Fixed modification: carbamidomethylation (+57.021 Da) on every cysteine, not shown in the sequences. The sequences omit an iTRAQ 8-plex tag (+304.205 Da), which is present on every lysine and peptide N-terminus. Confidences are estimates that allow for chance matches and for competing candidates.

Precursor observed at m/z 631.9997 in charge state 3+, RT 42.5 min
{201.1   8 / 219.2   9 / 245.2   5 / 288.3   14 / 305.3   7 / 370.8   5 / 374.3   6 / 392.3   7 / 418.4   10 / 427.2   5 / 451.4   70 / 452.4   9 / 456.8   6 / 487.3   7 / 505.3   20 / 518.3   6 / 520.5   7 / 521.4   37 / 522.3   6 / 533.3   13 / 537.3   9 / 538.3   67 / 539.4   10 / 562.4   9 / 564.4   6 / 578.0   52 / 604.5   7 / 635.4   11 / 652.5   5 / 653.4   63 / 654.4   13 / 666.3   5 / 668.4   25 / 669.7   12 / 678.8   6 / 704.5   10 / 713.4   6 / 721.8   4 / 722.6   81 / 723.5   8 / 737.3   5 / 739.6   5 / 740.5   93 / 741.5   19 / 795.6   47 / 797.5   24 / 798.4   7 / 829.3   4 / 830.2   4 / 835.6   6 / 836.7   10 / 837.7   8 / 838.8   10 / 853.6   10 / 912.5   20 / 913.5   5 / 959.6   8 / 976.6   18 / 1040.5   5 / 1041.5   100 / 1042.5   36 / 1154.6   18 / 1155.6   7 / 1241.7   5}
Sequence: SLYEDELSDSK, 99%
PTMs: only the fixed ones; Formula: C68[13C]14H132N18[15N]2O30; Share of listed intensity explained: 76%; Source protein: Vacuolar protein sorting-associated protein 35 (Vps35, A0A8I6AI89); Location: 612-622
Labelled peaks: b6 at 1041.5 | y4 at 740.5 | b10++ at 722.6 | y1 at 451.4 | y2 at 538.3 | y3 at 653.4 | b7++ at 578.0 | b6++ at 521.4 | b6 isotope at 1042.5 | b3 at 668.4 | b4 at 797.5 | b2 at 505.3 | b5 at 912.5 | y4 isotope at 741.5 | b7 at 1154.6 | y3 isotope at 654.4 | y3-H2O at 635.4 | y5-H2O++ at 418.4 | y2 isotope at 539.4 | y5 at 853.6 | y1 isotope at 452.4 | b7 isotope at 1155.6 | y2-H2O at 520.5 | b1 at 392.3 | b2-H2O at 487.3 | b4 isotope at 798.4 | b9++ at 678.8 | b5++ at 456.8 | y5-H2O at 835.6 | b10-H2O++ at 713.4 | b5 isotope at 913.5 | b8 at 1241.7 | y5++ at 427.2 | y4++ at 370.8

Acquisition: The sample analysed here came from Rattus rattus. Sample conditions: material: INS-1E insulinoma cells; strain: INS-1E. Protease used: trypsin. Spectra were recorded on LTQ Orbitrap Velos using CID fragmentation. Fragment m/z values are accurate only to about 0.5.